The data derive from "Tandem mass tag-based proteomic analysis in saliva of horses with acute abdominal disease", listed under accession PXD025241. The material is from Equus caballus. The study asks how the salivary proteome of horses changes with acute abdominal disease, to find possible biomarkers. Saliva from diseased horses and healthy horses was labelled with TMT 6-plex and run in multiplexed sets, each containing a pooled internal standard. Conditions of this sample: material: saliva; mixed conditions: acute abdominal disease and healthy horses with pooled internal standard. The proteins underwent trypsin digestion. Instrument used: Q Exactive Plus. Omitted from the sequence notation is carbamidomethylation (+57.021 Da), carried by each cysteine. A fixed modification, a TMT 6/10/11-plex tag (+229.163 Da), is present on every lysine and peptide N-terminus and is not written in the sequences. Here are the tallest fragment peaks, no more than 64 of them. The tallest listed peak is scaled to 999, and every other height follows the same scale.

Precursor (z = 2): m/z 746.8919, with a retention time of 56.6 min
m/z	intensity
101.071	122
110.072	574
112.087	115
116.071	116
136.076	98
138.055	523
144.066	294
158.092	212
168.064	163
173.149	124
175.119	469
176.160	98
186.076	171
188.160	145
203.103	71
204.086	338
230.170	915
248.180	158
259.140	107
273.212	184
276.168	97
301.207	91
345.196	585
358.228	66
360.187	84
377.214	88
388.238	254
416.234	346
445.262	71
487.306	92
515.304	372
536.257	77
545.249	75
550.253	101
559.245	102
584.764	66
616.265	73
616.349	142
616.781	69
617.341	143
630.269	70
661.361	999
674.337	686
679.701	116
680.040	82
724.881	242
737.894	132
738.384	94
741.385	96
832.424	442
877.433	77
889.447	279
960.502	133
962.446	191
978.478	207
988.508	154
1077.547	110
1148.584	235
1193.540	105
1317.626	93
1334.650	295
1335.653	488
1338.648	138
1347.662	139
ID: DAVTTDGVQTTR [firm]
Bonds covered: 10 of 11
Order taken from the database: T5-D6
Peaks accounted for:
| m/z | ion |
|---|---|
| 175.12 | y1 |
| 276.17 | y2 |
| 377.21 | y3 |
| 661.36 | y6 |
| 877.43 | y8 |
| 978.48 | y9 |
| 1077.55 | y10 |
| 1148.58 | y11 |
| 345.20 | b1 |
| 416.23 | b2 |
| 515.30 | b3 |
| 616.35 | b4 |
| 832.42 | b6 |
| 889.45 | b7 |
| 988.51 | b8 |
| 158.09 | y1-NH3 |
| 259.14 | y2-NH3 |
| 360.19 | y3-NH3 |
| 388.24 | a2 |
| 487.31 | a3 |
| 737.89 | precursor-H2O 2+ |
| 738.38 | precursor-NH3 2+ |
| 203.10 | int(TT) |
| 101.07 | Imm-Q |
| 112.09 | Imm-R-NH3 |
| 230.17 | intact tag |